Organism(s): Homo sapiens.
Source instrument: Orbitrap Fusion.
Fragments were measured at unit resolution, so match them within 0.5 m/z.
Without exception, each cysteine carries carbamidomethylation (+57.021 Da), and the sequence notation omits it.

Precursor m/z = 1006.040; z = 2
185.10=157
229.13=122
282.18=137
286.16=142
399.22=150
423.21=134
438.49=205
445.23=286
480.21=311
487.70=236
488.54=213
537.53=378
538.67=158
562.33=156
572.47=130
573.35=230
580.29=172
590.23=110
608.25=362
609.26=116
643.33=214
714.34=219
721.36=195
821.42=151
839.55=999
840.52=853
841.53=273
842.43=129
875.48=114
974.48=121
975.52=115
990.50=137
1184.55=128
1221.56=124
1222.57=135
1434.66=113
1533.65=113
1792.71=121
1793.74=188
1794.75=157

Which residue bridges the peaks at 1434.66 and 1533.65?
A gap of 98.99 fits valine (V), residue mass 99.07.

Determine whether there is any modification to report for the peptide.
Yes, report a heavy SILAC label on K1 and a heavy SILAC label on K18.

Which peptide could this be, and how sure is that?
K(+8)LDIVEDSIYIAYGPNGK(+8)
Probability correct: 0.99

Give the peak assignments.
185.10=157 unknown
229.13=122 unknown
282.18=137 unknown
286.16=142 unknown
399.22=150 unknown
423.21=134 y_4
438.49=205 unknown
445.23=286 unknown
480.21=311 y_5
487.70=236 unknown
488.54=213 unknown
537.53=378 unknown
538.67=158 unknown
562.33=156 unknown
572.47=130 unknown
573.35=230 unknown
580.29=172 unknown
590.23=110 unknown
608.25=362 unknown
609.26=116 unknown
643.33=214 y_6
714.34=219 y_7
721.36=195 unknown
821.42=151 b_7
839.55=999 unknown
840.52=853 unknown
841.53=273 unknown
842.43=129 unknown
875.48=114 unknown
974.48=121 unknown
975.52=115 unknown
990.50=137 y_9
1184.55=128 b_10
1221.56=124 unknown
1222.57=135 unknown
1434.66=113 y_13
1533.65=113 y_14
1792.71=121 unknown
1793.74=188 unknown
1794.75=157 unknown

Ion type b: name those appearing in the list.
b7 and b10.